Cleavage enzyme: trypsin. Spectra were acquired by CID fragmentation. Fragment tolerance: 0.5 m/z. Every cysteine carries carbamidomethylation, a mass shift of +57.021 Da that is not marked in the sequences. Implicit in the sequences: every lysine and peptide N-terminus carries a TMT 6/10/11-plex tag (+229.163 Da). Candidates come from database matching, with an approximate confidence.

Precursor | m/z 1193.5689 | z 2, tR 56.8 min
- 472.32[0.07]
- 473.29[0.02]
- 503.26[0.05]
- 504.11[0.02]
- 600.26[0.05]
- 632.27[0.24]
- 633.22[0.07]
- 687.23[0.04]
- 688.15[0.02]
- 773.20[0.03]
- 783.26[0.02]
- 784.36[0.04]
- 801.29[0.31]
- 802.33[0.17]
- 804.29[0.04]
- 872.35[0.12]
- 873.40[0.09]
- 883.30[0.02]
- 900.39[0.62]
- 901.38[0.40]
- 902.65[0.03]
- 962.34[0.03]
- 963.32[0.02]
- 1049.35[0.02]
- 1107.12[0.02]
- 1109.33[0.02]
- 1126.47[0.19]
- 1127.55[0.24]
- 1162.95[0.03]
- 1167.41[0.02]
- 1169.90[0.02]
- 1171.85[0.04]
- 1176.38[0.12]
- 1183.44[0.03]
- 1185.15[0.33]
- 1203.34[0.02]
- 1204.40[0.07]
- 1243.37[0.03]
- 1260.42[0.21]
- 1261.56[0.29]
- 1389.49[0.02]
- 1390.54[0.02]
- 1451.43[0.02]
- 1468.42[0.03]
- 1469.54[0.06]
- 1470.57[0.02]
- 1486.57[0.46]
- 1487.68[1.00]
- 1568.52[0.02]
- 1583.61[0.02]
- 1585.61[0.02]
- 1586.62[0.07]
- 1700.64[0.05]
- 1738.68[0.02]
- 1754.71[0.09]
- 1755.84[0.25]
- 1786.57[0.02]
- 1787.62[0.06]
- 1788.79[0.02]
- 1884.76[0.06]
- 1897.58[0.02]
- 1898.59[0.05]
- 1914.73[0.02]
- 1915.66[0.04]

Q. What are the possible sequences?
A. LEQSNVPEGPGSGTGDESSGPR
Probability: 0.99

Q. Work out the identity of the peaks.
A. 900.39 = b6 | 1486.57 = y16 | 901.38 = b6 iso1 | 801.29 = b5 | 632.27 = y6 | 1260.42 = y14 | 1126.47 = b8 | 802.33 = b5 iso1 | 872.35 = a6 | 1754.71 = b16 | 472.32 = b2 | 633.22 = y6 iso1 | 1469.54 = y16-NH3 | 503.26 = y5 | 600.26 = b3 | 687.23 = b4 | 804.29 = y8 | 784.36 = b5-NH3 | 1183.44 = b9 | 1243.37 = y14-NH3 | 962.34 = y10 | 1585.61 = y17 | 1203.34 = y13 | 783.26 = b5-H2O | 473.29 = b2 iso1 | 1914.73 = y20 | 1786.57 = y19 | 1049.35 = y11 | 1390.54 = y15 iso1 | 1568.52 = y17-NH3 | 1470.57 = y16-NH3 iso1 | 688.15 = b4 iso1 | 1389.49 = y15 | 504.11 = y5 iso1 | 883.30 = b6-NH3